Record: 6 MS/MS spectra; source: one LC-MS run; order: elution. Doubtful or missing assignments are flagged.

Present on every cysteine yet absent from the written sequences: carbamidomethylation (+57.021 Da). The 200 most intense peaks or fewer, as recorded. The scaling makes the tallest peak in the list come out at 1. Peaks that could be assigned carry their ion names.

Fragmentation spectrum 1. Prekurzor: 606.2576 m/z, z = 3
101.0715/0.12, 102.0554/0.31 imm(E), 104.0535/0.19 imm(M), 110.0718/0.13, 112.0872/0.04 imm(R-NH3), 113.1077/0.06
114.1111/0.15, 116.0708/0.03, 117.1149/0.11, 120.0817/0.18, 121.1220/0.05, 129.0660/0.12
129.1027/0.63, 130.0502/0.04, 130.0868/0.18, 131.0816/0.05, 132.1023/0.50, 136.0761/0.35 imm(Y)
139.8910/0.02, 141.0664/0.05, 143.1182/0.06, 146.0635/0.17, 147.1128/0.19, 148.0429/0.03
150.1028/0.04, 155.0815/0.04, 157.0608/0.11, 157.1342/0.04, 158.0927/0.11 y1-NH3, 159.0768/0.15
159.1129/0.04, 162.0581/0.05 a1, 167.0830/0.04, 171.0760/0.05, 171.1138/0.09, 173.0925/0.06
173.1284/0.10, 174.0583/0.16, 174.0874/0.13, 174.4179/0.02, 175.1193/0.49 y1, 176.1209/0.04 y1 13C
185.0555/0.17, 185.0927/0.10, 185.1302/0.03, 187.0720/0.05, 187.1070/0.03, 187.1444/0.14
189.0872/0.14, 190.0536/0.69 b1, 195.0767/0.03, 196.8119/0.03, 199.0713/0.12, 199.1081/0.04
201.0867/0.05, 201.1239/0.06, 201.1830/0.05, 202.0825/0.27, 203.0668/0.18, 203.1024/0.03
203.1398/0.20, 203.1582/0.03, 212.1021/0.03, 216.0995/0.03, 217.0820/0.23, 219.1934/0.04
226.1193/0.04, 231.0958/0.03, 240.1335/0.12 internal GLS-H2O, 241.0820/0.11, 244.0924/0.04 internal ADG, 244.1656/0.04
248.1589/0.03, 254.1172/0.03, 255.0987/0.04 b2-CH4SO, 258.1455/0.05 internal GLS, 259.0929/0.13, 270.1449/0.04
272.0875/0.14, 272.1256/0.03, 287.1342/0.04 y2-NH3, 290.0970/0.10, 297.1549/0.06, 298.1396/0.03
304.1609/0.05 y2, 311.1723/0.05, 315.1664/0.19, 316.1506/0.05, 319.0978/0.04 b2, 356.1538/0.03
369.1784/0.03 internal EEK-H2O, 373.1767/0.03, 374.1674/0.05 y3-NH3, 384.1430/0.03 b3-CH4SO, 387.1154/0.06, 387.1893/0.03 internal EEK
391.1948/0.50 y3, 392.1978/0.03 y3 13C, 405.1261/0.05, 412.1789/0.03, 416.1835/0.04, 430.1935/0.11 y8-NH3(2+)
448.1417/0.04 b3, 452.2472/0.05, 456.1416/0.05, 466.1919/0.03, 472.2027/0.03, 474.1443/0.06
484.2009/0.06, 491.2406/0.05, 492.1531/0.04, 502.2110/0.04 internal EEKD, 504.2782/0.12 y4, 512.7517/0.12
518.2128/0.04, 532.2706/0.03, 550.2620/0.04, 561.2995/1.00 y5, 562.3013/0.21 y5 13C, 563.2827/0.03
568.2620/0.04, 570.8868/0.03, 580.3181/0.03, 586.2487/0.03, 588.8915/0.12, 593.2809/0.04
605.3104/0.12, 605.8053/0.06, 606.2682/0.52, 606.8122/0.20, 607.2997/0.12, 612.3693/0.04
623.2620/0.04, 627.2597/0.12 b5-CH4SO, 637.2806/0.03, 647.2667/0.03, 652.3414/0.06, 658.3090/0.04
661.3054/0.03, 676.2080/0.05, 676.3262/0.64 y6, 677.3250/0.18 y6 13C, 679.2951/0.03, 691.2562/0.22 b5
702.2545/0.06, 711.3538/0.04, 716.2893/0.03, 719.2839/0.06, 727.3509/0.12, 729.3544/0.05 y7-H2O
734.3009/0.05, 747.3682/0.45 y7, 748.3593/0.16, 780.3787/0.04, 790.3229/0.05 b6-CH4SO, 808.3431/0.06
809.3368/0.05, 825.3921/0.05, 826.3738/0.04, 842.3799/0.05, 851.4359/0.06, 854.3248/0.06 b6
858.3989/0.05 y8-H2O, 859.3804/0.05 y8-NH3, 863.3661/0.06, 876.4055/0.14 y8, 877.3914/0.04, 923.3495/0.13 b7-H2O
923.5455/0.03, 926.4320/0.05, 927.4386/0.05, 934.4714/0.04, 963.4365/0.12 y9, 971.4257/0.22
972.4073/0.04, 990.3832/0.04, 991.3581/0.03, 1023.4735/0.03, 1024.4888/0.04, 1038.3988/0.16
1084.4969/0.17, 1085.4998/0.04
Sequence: [Acetyl]-M[Oxidation]EEKDYSEADGLSER [99%]
Modified residues: acetylation on the N-terminus and oxidation on M1
Calculated monoisotopic mass: 1815.7469 Da
Mass error: +2.2 ppm
Precursor neutral mass: 1815.751 Da

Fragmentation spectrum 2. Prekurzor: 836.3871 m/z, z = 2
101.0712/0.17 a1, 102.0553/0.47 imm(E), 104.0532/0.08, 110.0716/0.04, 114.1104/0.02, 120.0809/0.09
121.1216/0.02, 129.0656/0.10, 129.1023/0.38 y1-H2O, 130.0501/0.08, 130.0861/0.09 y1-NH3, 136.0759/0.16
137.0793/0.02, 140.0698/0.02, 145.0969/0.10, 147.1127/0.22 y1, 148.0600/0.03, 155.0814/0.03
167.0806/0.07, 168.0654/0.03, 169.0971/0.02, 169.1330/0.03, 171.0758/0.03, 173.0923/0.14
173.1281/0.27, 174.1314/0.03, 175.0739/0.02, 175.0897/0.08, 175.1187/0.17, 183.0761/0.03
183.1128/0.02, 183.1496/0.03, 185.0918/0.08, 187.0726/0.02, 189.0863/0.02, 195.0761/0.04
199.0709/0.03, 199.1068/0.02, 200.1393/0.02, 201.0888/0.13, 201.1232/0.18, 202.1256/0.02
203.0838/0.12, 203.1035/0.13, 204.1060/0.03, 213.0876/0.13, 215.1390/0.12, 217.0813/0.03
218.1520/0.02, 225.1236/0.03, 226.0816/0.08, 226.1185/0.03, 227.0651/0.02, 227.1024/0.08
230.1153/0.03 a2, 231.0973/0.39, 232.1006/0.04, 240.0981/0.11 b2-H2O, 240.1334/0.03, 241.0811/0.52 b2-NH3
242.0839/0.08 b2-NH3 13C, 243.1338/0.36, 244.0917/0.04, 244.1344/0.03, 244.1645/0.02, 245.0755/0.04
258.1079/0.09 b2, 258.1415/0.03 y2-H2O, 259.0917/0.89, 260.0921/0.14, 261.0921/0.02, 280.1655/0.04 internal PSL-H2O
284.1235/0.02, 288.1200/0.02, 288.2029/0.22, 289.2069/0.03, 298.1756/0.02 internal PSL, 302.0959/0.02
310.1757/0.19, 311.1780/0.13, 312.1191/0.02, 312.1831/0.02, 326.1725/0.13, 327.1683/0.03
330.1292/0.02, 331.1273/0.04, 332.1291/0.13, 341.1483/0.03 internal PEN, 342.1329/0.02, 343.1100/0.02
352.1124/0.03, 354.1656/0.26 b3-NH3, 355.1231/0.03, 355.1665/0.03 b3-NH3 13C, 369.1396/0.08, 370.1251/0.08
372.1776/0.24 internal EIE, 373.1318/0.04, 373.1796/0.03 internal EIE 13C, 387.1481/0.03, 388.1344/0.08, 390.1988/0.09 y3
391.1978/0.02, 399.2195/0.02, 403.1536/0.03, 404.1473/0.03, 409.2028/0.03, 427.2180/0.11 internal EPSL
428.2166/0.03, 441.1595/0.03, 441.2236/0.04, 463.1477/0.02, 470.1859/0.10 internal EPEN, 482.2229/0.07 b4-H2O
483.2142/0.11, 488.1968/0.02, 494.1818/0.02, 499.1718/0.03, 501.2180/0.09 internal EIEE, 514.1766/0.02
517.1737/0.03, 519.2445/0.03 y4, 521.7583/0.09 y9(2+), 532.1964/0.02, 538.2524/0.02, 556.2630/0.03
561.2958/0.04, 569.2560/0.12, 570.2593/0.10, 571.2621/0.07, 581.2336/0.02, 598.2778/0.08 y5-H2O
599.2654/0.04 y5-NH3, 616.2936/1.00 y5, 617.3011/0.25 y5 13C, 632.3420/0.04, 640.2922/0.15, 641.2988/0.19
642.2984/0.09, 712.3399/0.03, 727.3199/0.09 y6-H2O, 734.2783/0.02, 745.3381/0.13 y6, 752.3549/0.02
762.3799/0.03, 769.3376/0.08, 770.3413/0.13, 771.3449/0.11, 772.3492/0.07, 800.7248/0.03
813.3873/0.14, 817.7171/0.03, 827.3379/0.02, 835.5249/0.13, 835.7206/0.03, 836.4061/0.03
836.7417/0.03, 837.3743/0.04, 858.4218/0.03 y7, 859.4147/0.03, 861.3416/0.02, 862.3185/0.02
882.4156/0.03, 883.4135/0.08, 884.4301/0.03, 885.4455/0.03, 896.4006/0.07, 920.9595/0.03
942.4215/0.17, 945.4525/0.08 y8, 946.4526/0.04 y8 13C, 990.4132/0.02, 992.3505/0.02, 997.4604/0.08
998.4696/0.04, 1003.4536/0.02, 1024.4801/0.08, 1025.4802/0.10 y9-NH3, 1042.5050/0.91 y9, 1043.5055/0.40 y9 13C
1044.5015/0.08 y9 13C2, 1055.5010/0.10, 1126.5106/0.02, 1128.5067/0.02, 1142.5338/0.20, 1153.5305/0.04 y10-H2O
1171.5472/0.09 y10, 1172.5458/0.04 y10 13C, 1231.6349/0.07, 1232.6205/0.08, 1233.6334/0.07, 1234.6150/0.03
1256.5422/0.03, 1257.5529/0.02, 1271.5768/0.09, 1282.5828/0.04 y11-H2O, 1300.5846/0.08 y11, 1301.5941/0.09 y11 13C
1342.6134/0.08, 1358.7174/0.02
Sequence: QEIEEPSLEPENEK via the M+1 peak [65%]; Q[Deamidated]EIEEPSLEPENEK [25%]
The 1 Da shift has two readings: isotope or deamidation.
Precursor neutral mass: 1670.760 Da (M+1 peak)

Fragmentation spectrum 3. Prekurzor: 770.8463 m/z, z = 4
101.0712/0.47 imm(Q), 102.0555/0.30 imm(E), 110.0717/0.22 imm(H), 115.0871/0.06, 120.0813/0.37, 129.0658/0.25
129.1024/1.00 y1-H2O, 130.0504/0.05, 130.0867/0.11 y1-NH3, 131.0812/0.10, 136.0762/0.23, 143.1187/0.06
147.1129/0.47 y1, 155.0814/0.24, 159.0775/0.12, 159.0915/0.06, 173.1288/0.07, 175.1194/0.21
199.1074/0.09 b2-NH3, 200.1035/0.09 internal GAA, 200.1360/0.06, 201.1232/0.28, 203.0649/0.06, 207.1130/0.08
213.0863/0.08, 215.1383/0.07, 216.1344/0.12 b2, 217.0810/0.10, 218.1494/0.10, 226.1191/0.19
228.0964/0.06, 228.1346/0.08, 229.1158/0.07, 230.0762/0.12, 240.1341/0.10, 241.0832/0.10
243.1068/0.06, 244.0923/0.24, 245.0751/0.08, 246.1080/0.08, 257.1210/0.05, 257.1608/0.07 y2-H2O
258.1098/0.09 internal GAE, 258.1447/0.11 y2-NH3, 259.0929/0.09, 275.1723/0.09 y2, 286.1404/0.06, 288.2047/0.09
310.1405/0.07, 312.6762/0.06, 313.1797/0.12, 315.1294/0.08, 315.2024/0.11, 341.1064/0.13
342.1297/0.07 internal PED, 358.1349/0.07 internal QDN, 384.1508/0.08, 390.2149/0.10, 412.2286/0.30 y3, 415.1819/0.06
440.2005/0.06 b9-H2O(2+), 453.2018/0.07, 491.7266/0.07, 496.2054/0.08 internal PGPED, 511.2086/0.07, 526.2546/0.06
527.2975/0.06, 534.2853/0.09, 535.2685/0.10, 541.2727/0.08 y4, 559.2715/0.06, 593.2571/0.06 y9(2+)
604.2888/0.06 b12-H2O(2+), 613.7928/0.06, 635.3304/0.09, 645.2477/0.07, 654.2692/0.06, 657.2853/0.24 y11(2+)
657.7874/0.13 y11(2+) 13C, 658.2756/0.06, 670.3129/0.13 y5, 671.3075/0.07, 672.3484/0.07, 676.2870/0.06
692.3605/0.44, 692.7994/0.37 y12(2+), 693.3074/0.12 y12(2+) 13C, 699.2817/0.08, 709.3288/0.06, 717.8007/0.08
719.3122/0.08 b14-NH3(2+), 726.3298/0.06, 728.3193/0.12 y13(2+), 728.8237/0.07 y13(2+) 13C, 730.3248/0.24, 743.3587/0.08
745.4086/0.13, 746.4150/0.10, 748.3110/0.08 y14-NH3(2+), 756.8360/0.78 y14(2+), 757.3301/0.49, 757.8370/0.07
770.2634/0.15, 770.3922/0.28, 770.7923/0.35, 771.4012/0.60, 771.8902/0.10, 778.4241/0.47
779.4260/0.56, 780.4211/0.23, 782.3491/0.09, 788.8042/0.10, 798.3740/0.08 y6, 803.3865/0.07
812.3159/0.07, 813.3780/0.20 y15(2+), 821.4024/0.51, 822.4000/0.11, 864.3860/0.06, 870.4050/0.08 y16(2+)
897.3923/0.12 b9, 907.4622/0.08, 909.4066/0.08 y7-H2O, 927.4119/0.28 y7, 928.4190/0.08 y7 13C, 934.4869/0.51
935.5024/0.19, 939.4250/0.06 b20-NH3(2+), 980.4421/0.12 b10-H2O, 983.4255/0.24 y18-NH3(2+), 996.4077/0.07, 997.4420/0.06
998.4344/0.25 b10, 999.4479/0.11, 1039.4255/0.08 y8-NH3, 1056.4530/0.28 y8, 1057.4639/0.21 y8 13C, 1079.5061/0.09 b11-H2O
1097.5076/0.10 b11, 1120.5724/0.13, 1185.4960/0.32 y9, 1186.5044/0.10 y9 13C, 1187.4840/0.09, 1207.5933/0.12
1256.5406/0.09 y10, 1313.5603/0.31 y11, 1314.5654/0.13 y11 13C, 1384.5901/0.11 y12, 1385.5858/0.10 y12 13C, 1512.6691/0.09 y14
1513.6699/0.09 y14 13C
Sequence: SKEGPGPEDTVQDNLGAAGAEEEQEEHQK via the M+1 peak [35%]; SKEGPGPEDTVQDN[Deamidated]LGAAGAEEEQEEHQK [30%]; SKEGPGPEDTVQ[Deamidated]DNLGAAGAEEEQEEHQK [25%]
Precursor neutral mass: 3079.356 Da (M+1 peak)
Likely interfering peptide: SASSSWLEGTSTQAK (2+, m/z 770.37): 159.0775 is b2, 218.1494 is y2, 246.1080 is b3, 534.2853 is y5, 692.3605 is y7, 821.4024 is y8, 934.4869 is y9, 1207.5933 is y11

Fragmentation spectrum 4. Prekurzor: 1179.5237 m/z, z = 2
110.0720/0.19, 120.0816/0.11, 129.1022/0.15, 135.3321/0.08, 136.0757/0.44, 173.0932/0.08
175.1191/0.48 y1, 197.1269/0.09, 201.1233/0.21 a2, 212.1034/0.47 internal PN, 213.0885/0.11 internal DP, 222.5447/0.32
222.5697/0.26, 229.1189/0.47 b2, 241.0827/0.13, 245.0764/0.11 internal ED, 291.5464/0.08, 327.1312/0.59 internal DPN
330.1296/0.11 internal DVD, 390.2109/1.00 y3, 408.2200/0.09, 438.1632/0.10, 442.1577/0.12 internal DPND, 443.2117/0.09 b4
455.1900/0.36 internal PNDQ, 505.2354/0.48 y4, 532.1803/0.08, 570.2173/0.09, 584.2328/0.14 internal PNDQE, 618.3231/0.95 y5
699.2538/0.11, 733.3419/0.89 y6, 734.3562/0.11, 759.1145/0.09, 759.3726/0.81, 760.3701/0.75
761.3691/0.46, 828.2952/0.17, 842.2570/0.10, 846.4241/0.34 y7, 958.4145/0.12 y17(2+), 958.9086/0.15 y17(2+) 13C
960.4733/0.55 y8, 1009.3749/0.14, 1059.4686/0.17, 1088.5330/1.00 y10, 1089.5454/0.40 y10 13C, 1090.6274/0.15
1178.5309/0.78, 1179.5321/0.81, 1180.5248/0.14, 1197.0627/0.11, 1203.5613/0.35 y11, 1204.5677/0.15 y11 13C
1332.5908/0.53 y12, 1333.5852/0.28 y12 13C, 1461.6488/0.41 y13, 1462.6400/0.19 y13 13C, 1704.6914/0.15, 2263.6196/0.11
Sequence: LDVDPNDQEEDGANIDLDSQR [99%]
Modified residues: none
Calculated monoisotopic mass: 2357.0255 Da
Mass error: +3.1 ppm
Precursor neutral mass: 2357.033 Da

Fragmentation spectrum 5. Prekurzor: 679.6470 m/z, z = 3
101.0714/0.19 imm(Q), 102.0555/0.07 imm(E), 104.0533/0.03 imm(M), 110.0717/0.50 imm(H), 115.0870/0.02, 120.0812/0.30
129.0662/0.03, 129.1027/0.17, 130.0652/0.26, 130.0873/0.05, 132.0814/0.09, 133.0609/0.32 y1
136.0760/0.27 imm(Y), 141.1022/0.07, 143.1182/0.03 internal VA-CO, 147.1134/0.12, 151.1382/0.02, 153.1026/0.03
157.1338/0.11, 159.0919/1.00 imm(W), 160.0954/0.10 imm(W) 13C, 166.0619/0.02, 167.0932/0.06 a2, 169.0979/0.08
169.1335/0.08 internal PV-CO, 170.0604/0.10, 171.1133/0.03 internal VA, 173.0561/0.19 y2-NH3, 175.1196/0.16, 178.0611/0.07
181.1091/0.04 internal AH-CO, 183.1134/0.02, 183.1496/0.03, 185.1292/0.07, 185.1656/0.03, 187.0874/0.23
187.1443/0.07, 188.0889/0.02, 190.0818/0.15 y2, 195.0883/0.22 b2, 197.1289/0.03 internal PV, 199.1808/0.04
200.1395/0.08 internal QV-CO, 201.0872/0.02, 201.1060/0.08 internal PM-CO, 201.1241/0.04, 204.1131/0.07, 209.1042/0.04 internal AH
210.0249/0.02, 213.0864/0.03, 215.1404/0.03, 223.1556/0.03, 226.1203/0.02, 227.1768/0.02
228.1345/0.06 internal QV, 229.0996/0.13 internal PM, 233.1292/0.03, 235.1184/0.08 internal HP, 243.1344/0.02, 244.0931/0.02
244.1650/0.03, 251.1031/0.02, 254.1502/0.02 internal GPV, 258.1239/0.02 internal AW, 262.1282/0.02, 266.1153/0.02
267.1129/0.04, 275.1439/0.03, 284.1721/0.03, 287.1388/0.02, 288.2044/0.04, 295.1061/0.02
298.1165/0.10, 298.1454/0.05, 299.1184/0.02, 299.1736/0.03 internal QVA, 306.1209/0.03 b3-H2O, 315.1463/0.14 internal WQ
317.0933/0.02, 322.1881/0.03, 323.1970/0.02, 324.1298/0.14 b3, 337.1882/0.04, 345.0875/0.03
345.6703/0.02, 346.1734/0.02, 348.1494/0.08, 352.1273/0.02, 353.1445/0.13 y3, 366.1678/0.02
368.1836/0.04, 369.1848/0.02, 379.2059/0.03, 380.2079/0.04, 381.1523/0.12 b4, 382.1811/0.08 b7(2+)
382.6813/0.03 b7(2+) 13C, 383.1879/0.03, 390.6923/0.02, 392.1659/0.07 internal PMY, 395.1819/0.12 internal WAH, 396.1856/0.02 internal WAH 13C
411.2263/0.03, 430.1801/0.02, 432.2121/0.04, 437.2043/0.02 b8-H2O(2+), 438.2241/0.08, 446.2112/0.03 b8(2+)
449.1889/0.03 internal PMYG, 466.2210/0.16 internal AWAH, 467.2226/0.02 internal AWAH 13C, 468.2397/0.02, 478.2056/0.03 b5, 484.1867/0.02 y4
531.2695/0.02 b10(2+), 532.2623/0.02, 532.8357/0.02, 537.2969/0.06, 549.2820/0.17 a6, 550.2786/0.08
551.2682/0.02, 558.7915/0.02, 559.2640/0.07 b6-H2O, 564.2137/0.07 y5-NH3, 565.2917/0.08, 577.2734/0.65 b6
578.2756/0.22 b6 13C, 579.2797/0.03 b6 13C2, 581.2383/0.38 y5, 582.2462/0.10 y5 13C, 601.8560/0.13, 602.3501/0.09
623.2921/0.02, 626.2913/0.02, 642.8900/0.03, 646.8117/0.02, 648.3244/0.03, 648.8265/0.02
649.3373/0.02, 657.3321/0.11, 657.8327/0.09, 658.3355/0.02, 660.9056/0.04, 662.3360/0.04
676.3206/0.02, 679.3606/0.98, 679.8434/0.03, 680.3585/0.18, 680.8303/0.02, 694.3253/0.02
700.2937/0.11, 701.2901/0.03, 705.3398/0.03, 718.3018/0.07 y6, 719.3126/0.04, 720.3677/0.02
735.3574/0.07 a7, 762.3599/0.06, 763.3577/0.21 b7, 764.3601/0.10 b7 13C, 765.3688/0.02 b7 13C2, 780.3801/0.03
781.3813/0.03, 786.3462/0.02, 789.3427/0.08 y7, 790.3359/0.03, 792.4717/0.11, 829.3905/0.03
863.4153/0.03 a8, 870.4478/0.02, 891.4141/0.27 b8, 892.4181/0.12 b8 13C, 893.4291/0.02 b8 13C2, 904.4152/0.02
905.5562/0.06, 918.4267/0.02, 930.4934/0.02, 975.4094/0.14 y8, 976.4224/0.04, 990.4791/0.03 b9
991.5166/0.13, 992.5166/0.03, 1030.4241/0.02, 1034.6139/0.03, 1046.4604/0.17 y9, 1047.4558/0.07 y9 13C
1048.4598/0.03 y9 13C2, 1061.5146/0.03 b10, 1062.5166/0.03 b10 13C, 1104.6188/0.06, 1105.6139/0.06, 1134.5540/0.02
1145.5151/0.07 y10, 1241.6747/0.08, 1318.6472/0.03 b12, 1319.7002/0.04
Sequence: GHEGPVWQVAWAHPMYGN via the M+1 peak [90%]
Modified residues: none
Calculated monoisotopic mass: 2034.9159 Da
Precursor neutral mass: 2035.919 Da (M+1 peak)

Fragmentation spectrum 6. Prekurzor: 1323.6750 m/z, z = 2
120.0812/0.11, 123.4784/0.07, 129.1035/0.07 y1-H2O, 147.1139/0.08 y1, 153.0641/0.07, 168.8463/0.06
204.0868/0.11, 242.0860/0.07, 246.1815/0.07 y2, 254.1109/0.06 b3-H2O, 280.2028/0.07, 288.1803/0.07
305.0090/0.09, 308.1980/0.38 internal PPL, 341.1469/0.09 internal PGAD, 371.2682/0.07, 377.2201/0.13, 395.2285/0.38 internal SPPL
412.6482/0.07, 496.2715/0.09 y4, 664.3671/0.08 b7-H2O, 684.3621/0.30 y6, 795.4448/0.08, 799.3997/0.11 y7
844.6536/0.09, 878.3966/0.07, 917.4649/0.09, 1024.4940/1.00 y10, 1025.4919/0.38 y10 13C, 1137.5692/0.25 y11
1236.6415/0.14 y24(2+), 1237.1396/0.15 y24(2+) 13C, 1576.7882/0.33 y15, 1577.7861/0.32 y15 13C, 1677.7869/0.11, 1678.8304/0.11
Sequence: SSPPLSLGMVTPINDLPGADTSSYVK [90%]
Modified residues: none
Calculated monoisotopic mass: 2645.3258 Da
Mass error: +3.6 ppm
Precursor neutral mass: 2645.335 Da

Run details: The sample under study is from Homo sapiens. The data were collected using HCD fragmentation.